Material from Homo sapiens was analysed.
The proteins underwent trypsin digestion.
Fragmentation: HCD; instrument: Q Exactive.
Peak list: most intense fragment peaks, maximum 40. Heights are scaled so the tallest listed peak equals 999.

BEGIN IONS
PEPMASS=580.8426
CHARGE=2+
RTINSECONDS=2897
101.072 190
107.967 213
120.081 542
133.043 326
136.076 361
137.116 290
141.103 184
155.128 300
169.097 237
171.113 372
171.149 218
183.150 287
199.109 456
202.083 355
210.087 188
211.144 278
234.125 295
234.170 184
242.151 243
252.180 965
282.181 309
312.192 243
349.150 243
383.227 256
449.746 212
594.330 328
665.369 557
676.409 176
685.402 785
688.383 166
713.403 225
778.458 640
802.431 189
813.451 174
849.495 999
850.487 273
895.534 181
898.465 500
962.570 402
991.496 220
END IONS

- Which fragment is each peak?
  155.128: y1 | 252.180: y2 | 594.330: y6 | 665.369: y7 | 778.458: y8 | 849.495: y9 | 962.570: y10 | 199.109: b2 | 312.192: b3 | 383.227: b4 | 137.116: y1-H2O | 234.170: y2-H2O | 171.113: a2 | 183.150: internal PL-CO | 211.144: internal PL | 242.151: internal LAG | 282.181: internal PLA

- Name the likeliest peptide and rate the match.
  TPLALAGSPTPK(+8), probability 99%

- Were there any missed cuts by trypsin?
  No missed cleavages.

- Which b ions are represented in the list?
  b2, b3 and b4.

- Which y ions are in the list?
  y1, y2, y6, y7, y8, y9 and y10.

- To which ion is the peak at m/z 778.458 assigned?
  Assignment for m/z 778.458: y8, i.e. the last 8 residues (LAGSPTPK), charge 1+.